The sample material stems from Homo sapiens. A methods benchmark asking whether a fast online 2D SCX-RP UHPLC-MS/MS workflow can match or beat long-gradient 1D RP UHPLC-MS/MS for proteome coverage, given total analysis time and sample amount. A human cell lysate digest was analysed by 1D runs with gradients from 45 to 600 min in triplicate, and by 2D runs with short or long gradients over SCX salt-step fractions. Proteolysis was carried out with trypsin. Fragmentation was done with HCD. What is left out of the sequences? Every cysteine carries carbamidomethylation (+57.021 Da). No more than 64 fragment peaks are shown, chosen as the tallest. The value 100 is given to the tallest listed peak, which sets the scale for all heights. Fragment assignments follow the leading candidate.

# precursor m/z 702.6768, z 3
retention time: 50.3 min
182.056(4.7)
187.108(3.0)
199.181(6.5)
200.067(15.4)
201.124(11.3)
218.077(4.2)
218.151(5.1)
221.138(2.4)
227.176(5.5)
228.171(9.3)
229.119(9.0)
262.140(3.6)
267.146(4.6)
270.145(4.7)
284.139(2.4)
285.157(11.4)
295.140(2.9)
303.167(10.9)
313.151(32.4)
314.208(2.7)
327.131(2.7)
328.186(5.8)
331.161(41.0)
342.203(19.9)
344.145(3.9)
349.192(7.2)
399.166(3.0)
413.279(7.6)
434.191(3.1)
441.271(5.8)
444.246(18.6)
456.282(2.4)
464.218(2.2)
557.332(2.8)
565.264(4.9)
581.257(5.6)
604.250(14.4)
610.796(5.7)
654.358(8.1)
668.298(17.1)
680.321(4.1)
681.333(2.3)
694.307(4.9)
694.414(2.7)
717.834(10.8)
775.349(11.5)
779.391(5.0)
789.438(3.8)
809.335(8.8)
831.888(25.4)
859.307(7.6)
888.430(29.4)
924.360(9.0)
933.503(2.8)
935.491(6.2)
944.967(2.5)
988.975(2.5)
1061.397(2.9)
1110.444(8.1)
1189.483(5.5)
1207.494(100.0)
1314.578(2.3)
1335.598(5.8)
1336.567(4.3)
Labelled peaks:
mz,ion
218.151,y2
349.192,y3
464.218,y4
565.264,y5
694.307,y6
809.335,y7
924.360,y8
1110.444,y9
1207.494,y10
604.250,y10²⁺
1335.598,y11
668.298,y11²⁺
717.834,y12²⁺
775.349,y13²⁺
831.888,y14²⁺
888.430,y15²⁺
944.967,y16²⁺
218.077,b2
331.161,b3
444.246,b4
557.332,b5
201.124,y2-NH3
1189.483,y10-H2O
200.067,b2-H2O
313.151,b3-H2O
303.167,a3
199.181,internal IL-CO
227.176,internal IL
228.171,internal VK
229.119,internal LD
284.139,internal PW
314.208,internal SIL
328.186,internal LDV
342.203,internal LLD
399.166,internal PWD
441.271,internal LLDV
456.282,internal LDVK
Sequence: (+43.01)-SSILLDVKPWDDETDMAK
Reliability: almost certain
Runners-up: none in contention
Calculated monoisotopic mass: 2104.9987 Da; Matched intensity: 80%; Bond coverage: 15 of 17; Source protein: Elongation factor 1-beta (EEF1B2, P24534); Position in protein: 140-157; Neutral mass: 2105.009 Da; Order not shown by the fragments: S1-S2, A17-K18